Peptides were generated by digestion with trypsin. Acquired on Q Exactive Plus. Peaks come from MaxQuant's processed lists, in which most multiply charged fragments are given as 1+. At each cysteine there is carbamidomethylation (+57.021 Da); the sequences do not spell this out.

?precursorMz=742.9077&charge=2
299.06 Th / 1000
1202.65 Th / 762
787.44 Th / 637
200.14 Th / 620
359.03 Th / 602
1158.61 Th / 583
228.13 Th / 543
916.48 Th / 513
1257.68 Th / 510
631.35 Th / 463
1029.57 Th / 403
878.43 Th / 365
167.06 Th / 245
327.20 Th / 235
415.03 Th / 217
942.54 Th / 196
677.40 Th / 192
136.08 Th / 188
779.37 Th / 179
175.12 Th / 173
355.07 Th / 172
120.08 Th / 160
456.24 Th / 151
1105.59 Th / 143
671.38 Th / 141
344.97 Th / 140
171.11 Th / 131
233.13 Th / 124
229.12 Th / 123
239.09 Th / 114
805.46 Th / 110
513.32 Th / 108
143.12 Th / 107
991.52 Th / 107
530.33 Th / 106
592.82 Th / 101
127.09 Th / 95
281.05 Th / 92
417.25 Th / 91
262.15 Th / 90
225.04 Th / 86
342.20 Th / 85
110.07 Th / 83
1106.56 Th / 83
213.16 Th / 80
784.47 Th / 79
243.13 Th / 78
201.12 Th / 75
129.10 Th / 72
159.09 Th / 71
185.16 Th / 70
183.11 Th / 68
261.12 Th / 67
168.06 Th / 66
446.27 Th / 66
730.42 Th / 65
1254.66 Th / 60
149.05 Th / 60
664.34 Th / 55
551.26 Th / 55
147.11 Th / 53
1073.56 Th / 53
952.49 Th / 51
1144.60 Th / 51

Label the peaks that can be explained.
175.12 y1 +R | 262.15 y2 +S | 446.27 y4 +AL | 631.35 y6 +GQ | 730.42 y7 +V | 787.44 y8 +G | 916.48 y9 +E | 1029.57 y10 +L | 1158.61 y11 +E | 1257.68 y12 +V | 228.13 b2 +NI | 327.20 b3 +V | 456.24 b4 +E | 200.14 a2 | 342.20 IVE internal

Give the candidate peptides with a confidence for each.
1) NIVELEGVGQALSR, 0.99

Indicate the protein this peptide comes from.
Type IV pilus inner membrane component PilM (pilM, G3XD28), residues 53 to 66.

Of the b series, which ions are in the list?
b2, b3 and b4.

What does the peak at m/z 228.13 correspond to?
The signal at m/z 228.13 corresponds to b2, namely the first 2 residues (NI), charge 1+.

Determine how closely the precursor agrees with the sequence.
The m/z calculates to 742.9070, so the error is +0.9 ppm.